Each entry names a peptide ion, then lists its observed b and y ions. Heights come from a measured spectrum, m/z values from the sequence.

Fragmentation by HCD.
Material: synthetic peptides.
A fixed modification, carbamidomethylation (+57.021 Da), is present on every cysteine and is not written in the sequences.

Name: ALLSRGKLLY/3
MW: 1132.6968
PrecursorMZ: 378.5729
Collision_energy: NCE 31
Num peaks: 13
182.081 569 y(1)+
185.128 250 b(2)+
295.165 360 y(2)+
363.735 40 b(7)++
418.753 190 y(7)++
420.277 60 b(8)++
475.295 999 y(8)++
531.837 200 y(9)++
593.366 20 y(5)+
726.462 50 b(7)+
836.499 120 y(7)+
839.546 30 b(8)+
949.583 30 y(8)+

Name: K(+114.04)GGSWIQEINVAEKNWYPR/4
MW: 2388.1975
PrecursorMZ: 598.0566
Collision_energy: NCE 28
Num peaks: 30
272.172 100 y(2)+
300.167 20 b(2)+
315.653 50 b(5)++
372.195 90 b(6)++
432.230 20 y(6)++
435.235 90 y(3)+
436.225 80 b(7)++
444.220 40 b(4)+
500.746 90 b(8)++
532.270 220 y(8)++
549.614 30 y(13)+++
581.804 110 y(9)++
587.309 20 y(14)+++
614.309 110 b(10)++
621.314 50 y(4)+
630.299 999 b(5)+
638.825 430 y(10)++
695.367 420 y(11)++
735.357 90 y(5)+
743.383 400 b(6)+
759.889 809 y(12)++
823.918 909 y(13)++
863.452 70 y(6)+
871.442 60 b(7)+
880.460 40 y(14)++
992.495 80 y(7)+
1000.485 110 b(8)+
1063.532 130 y(8)+
1162.600 20 y(9)+
1276.643 30 y(10)+

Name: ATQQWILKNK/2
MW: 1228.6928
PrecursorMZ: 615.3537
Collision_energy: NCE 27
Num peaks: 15
147.113 310 y(1)+
173.092 250 b(2)+
261.156 699 y(2)+
301.151 130 b(3)+
389.251 549 y(3)+
429.209 260 b(4)+
502.335 539 y(4)+
529.311 599 y(8)++
579.835 529 y(9)++
728.373 160 b(6)+
801.498 999 y(6)+
841.457 190 b(7)+
929.557 649 y(7)+
1057.615 320 y(8)+
1083.595 240 b(9)+

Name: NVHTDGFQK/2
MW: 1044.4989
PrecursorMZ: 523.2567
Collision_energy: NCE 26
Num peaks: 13
147.113 147 y(1)+
214.119 147 b(2)+
351.178 147 b(3)+
416.701 999 y(7)++
452.225 59 b(4)+
466.235 147 y(8)++
479.261 118 y(4)+
567.252 59 b(5)+
594.288 88 y(5)+
695.336 323 y(6)+
771.342 88 b(7)+
832.395 558 y(7)+
899.401 88 b(8)+

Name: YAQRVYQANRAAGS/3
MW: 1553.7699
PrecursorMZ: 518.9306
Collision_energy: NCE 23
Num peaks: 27
106.050 40 y(1)+
163.071 60 y(2)+
235.108 140 b(2)+
260.137 10 b(4)++
309.672 40 b(5)++
323.667 20 y(7)++
363.166 10 b(3)+
387.696 20 y(8)++
391.203 70 b(6)++
455.233 140 b(7)++
461.247 20 y(5)+
469.228 20 y(9)++
490.751 40 b(8)++
519.267 999 b(4)+
575.290 90 y(6)+
596.813 70 y(11)++
618.336 40 b(5)+
625.823 20 b(10)++
646.327 170 y(7)+
660.842 490 y(12)++
661.342 300 b(11)++
696.361 240 y(13)++
696.860 300 b(12)++
725.371 110 b(13)++
774.385 70 y(8)+
781.399 40 b(6)+
937.449 20 y(9)+

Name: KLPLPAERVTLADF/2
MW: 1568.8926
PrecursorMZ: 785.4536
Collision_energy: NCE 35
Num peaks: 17
166.086 187 y(1)+
242.186 137 b(2)+
281.113 162 y(2)+
339.239 12 b(3)+
352.150 25 y(3)+
452.323 37 b(4)+
559.796 200 y(10)++
616.338 25 y(11)++
664.864 50 y(12)++
721.406 12 y(13)++
821.452 62 y(7)+
950.494 50 y(8)+
1021.531 62 y(9)+
1118.584 999 y(10)+
1231.668 87 y(11)+
1328.721 512 y(12)+
1441.805 25 y(13)+

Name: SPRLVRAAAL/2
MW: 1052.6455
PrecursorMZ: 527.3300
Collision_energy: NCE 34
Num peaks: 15
132.102 489 y(1)+
185.092 163 b(2)+
203.139 608 y(2)+
341.193 195 b(3)+
355.227 532 b(6)++
390.746 152 b(7)++
426.264 228 b(8)++
454.277 87 b(4)+
461.783 423 b(9)++
483.814 369 y(9)++
501.314 282 y(5)+
553.346 152 b(5)+
600.383 554 y(6)+
713.467 999 y(7)+
869.568 43 y(8)+

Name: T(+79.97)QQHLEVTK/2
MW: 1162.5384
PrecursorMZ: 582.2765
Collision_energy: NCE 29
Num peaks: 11
147.113 480 y(1)+
248.160 579 y(2)+
347.229 270 y(3)+
363.711 50 y(6)++
427.740 60 y(7)++
476.271 190 y(4)+
491.769 50 y(8)++
589.356 230 y(5)+
726.414 999 y(6)+
854.473 310 y(7)+
982.532 90 y(8)+

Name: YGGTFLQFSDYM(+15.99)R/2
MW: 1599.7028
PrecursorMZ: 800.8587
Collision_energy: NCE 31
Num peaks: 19
175.119 120 y(1)+
221.092 300 b(2)+
278.114 260 b(3)+
322.154 60 y(2)+
379.161 210 b(4)+
481.705 20 y(7)++
485.218 320 y(3)+
526.230 120 b(5)+
600.245 200 y(4)+
639.314 80 b(6)+
687.277 599 y(5)+
767.372 50 b(7)+
834.345 999 y(6)+
962.404 959 y(7)+
1075.488 679 y(8)+
1222.556 330 y(9)+
1323.604 40 y(10)+
1380.625 40 y(11)+
1437.647 60 y(12)+

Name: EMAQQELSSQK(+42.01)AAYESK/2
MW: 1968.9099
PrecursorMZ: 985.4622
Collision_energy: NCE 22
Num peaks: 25
147.113 70 y(1)+
234.145 420 y(2)+
363.187 430 y(3)+
460.186 80 b(4)+
526.251 689 y(4)+
588.245 130 b(5)+
597.288 549 y(5)+
668.325 460 y(6)+
717.287 230 b(6)+
755.873 80 y(13)++
819.902 240 y(14)++
830.371 300 b(7)+
838.430 250 y(7)+
855.421 330 y(15)++
917.403 90 b(8)+
966.489 310 y(8)+
1053.521 450 y(9)+
1140.553 999 y(10)+
1253.637 569 y(11)+
1302.599 110 b(11)+
1373.637 110 b(12)+
1382.680 420 y(12)+
1444.674 260 b(13)+
1510.738 250 y(13)+
1607.737 120 b(14)+

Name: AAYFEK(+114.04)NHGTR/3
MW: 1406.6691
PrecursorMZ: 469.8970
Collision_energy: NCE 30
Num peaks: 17
143.081 160 b(2)+
175.119 40 y(1)+
235.627 20 y(4)++
276.167 30 y(2)+
292.649 20 y(5)++
306.145 50 b(3)+
333.188 160 y(3)+
413.718 160 y(6)++
470.247 160 y(4)+
478.239 370 y(7)++
551.773 999 y(8)++
584.290 170 y(5)+
633.305 669 y(9)++
668.823 140 y(10)++
826.428 100 y(6)+
955.470 90 y(7)+
1102.539 20 y(8)+

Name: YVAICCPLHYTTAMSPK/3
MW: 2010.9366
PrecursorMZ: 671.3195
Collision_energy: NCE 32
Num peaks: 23
147.113 140 y(1)+
244.166 809 y(2)+
263.139 869 b(2)+
331.198 330 y(3)+
334.176 370 b(3)+
462.238 60 y(4)+
518.250 140 y(9)++
533.275 60 y(5)+
574.792 20 y(10)++
623.318 260 y(11)++
634.323 80 y(6)+
703.334 240 y(12)++
735.371 170 y(7)+
783.349 629 y(13)++
839.891 250 y(14)++
875.410 999 y(15)++
898.434 300 y(8)+
924.944 90 y(16)++
1035.493 230 y(9)+
1148.577 50 y(10)+
1245.630 400 y(11)+
1405.660 100 y(12)+
1565.691 50 y(13)+

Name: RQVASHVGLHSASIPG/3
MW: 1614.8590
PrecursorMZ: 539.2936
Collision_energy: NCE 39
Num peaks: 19
173.092 999 y(2)+
285.167 10 b(2)+
340.185 120 b(6)++
384.235 10 b(3)+
389.720 40 b(7)++
418.230 250 b(8)++
444.245 30 y(5)+
455.272 30 b(4)+
474.772 120 b(9)++
542.305 80 b(5)+
543.302 220 b(10)++
586.818 170 b(11)++
622.336 70 b(12)++
665.852 60 b(13)++
666.357 50 y(14)++
679.363 100 b(6)+
778.432 70 b(7)+
835.453 70 b(8)+
948.537 220 b(9)+